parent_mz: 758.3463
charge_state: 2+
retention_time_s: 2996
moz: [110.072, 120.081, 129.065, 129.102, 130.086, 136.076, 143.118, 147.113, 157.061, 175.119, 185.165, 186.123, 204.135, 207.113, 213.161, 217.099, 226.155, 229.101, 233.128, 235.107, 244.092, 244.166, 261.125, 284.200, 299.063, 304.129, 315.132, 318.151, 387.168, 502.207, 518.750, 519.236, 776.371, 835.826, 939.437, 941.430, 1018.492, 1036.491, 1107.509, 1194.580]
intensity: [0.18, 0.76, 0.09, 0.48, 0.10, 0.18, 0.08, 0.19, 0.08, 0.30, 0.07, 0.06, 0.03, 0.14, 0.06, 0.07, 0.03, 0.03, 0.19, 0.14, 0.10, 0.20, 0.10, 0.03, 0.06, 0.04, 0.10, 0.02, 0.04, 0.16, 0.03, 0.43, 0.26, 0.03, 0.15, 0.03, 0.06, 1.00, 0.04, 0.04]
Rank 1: FSSSAPYGSIPSC[+57.0215]R
Assignment confidence: 99%
Formula: C65H98N18O22S
Error: -2.9 ppm
Share of listed intensity explained: 65%
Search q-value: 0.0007
Precursor neutral mass: 1514.678 Da
Identified fragments:
120.08	immonium F
136.08	immonium Y
175.12	y1
207.11	a2
217.10	b2-H2O
233.13	int PY-CO
235.11	b2
261.13	int PY
304.13	b3-H2O
502.21	y4-NH3
518.75	y9++
519.24	y4
776.37	y7
939.44	y8
1018.49	y9-H2O
1036.49	y9

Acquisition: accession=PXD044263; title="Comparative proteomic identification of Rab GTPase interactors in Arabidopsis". The biological source of the sample is Arabidopsis thaliana. The sample: strain: Col-0; material: roots; treatment: naphthyl acetic acid; dose: 5 µM; time: 3 days after treatment (17 days growth); medium: 0.3x Murashige and Skoog, 1% sucrose, liquid; extract: anti-GFP co-immunoprecipitation of crosslinked microsomes. Enzyme: trypsin. Tandem mass spectra were obtained on Q Exactive.